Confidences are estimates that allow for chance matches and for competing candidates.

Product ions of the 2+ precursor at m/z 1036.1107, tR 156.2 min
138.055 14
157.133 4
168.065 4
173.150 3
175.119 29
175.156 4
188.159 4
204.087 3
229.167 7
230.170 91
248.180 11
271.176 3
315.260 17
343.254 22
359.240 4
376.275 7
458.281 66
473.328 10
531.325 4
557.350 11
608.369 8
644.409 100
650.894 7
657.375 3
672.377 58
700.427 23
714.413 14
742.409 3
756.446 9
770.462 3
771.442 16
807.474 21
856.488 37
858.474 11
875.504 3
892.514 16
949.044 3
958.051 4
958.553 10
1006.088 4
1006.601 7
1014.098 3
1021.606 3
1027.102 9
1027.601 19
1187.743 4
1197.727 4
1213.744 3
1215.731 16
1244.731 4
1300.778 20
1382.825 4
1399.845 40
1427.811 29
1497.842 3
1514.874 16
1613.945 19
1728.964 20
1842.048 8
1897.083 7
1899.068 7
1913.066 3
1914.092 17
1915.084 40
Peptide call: [TMT6plex]-IDVDVSK[TMT6plex]PDLTAALR (confidence 99%)
Modified residues: a TMT 6/10/11-plex tag on the N-terminus and a TMT 6/10/11-plex tag on K7 | Molecular formula: C86[13C]8H161N21[15N]2O28 | Theoretical neutral mass: 2070.2090 Da | Explained intensity: 79% | Bond coverage: 12 of 14 | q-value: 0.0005 | Protein: Vimentin (VIM, P08670) | Position in protein: 256-270 | Taxon: Homo sapiens | Observed mass: 2070.207 Da
Fragment matches:
175.119  y1
359.240  y3
531.325  y5
644.409  y6
856.488  y8
1213.744  y9
1300.778  y10
650.894  y10 2+
1399.845  y11
700.427  y11 2+
1514.874  y12
1613.945  y13
807.474  y13 2+
1728.964  y14
343.254  b1
458.281  b2
557.350  b3
672.377  b4
771.442  b5
858.474  b6
1215.731  b7
608.369  b7 2+
1427.811  b9
714.413  b9 2+
892.514  b13 2+
271.176  y2-NH3
742.409  y7-NH3
1382.825  y11-NH3
1497.842  y12-NH3
1197.727  b7-H2O
315.260  a1
1187.743  a7
1027.102  parent-H2O 2+
1027.601  parent-NH3 2+
657.375  int(SK[TMT6plex]PD)
230.170  tag ion

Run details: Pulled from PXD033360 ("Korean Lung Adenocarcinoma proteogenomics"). The sample derives from Homo sapiens. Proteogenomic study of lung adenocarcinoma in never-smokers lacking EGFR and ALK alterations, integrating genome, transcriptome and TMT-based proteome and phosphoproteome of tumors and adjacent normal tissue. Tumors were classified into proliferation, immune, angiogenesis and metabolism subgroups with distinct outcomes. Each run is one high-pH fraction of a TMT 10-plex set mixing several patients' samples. Sample details: material: lung tissue; clinical group: never-smoker lung adenocarcinoma without EGFR or ALK alteration; extract: tryptic peptides, high-pH reversed-phase fraction, global proteome; fraction: 8. Enzyme: trypsin. The instrument in this experiment was Q Exactive; ions were fragmented by HCD.